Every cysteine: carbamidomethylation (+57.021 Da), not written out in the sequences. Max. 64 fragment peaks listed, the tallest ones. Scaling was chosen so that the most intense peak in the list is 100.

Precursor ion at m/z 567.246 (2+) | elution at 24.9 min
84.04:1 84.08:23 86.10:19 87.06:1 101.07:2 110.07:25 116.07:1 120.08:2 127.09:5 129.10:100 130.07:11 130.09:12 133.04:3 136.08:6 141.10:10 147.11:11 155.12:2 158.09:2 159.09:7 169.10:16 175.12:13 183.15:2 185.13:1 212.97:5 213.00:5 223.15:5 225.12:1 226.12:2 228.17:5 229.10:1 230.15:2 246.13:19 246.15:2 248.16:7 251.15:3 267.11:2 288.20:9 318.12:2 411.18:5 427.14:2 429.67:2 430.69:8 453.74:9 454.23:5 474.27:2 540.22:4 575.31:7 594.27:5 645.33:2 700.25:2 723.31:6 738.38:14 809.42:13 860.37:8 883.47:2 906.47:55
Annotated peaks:
y1: 147.11
y2: 248.16
y4: 594.27
y5: 723.31
y6: 860.37
y6^2+: 430.69
b3: 411.18
b4: 540.22
b5: 700.25
y1-H2O: 129.10
y1-NH3: 130.09
y2-H2O: 230.15
a1: 133.04
a2: 246.13
int(HEC): 427.14
Imm-E-H2O: 84.04
Imm-K-NH3: 84.08
Imm-L/I: 86.10
Imm-H: 110.07
Imm-W: 159.09
Rank 1: CLHECWTK
ID confidence: firm, 99%
Modified residues: only the fixed ones
Elemental formula: C48H72N14O14S2
Matched intensity: 54%
Bonds covered: 6 of 7
Protein: Mitochondria-eating protein C-terminal domain-containing protein (DPMN_116821, A0A9D4KNQ1)
Protein's organism: Dreissena polymorpha

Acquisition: Sample origin: Dreissena polymorpha. Protein digestion was performed with trypsin. Instrument | Q Exactive.